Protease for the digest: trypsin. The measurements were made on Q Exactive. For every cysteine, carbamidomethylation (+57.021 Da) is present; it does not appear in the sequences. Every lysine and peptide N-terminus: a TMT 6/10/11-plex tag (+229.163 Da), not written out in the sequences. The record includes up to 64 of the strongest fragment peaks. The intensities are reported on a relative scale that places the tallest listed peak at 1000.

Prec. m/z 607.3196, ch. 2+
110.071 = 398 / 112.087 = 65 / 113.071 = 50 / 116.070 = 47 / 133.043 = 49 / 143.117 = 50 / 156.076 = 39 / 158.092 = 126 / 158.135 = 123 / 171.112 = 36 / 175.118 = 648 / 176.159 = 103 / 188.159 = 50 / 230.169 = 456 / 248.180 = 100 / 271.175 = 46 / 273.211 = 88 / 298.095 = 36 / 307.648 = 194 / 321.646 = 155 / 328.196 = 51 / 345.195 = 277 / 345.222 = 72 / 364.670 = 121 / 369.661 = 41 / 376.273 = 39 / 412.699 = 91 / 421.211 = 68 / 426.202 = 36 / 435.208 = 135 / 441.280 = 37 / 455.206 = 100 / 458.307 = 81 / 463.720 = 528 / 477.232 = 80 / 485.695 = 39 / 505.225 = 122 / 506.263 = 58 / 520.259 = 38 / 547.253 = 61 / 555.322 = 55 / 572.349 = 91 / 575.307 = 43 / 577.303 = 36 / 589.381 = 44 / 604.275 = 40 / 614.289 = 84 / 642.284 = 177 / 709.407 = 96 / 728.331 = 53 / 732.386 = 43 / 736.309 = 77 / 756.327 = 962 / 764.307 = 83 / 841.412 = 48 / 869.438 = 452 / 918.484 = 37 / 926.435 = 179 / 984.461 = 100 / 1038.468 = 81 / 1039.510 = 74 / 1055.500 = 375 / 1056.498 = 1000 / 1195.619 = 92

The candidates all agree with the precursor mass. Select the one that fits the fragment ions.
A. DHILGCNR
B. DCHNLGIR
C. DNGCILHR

B fits best. Count the b and y ions that match: 6 for A, 15 for B and 5 for C.

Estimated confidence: 99%
Identified fragments: [(175.118, "y1"), (345.222, "y3"), (458.307, "y4"), (572.349, "y5"), (709.407, "y6"), (869.438, "y7"), (345.195, "b1"), (505.225, "b2"), (642.284, "b3"), (756.327, "b4"), (435.208, "b5++"), (926.435, "b6"), (463.720, "b6++"), (1039.510, "b7"), (520.259, "b7++"), (158.092, "y1-NH3"), (271.175, "y2-NH3"), (328.196, "y3-NH3"), (441.280, "y4-NH3"), (555.322, "y5-NH3"), (369.661, "b4-H2O++"), (426.202, "b5-H2O++"), (455.206, "b6-NH3++"), (477.232, "a2"), (614.289, "a3"), (728.331, "a4"), (143.117, "internal LG-CO"), (171.112, "internal LG"), (298.095, "internal CH"), (110.071, "imm. H"), (112.087, "imm. R-NH3"), (133.043, "imm. C(cam)"), (230.169, "whole tag")]